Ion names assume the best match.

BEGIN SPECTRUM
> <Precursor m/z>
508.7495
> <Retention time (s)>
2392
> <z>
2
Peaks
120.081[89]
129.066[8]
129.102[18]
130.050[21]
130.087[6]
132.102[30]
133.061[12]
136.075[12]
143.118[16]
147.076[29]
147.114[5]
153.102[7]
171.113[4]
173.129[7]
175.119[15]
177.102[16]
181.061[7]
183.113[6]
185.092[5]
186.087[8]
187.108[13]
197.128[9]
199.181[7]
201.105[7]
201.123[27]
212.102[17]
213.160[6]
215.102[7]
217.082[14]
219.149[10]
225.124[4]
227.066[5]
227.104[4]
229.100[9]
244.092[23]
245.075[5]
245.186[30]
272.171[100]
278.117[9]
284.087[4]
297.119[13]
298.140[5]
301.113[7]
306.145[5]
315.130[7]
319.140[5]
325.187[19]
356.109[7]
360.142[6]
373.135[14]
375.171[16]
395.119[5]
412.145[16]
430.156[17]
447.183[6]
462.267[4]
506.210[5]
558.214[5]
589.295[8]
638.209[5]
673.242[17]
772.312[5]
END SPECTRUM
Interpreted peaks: 132.102 [y(1) +L], 245.186 [y(2) +L], 244.092 [b(2) +DQ], 373.135 [b(3) +E], 430.156 [b(4) +G], 558.214 [b(5) +Q], 673.242 [b(6) +D], 772.312 [b(7) +V], 227.066 [b(2)-NH3], 356.109 [b(3)-NH3], 412.145 [b(4)-H2O], 297.119 [int. QEG-H2O], 301.113 [int. GQD], 315.130 [int. QEG]
Top candidate: DQEGQDVLL, probability 99%
Modified residues: none; Chemical formula: C42H69N11O18; Calculated mass: 1015.4822 Da; Precursor mass error: +2.2 ppm; Measured neutral mass: 1015.484 Da; Specificity: one end was not made by the enzyme

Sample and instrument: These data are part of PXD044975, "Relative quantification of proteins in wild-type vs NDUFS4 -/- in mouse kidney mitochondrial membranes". The sample was sourced from Mus musculus. Protein digestion was performed with trypsin. MS instrument: Q Exactive HF | fragmentation: HCD.